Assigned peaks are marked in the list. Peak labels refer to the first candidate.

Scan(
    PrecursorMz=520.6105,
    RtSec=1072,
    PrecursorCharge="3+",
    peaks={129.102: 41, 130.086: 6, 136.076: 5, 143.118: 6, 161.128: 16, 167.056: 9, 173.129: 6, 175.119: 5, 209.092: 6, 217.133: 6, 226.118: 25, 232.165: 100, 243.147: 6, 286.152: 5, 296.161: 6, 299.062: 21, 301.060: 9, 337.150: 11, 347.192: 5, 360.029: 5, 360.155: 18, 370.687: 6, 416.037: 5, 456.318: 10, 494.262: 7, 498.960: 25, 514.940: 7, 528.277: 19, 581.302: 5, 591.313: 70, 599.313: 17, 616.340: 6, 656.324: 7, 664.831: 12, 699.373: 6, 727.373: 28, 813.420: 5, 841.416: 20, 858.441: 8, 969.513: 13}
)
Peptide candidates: unknown

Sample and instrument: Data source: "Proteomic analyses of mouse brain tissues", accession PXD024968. Organism of origin: Mus musculus. Peptides were generated by digestion with trypsin. The instrument was Q Exactive HF, and the fragmentation method was HCD.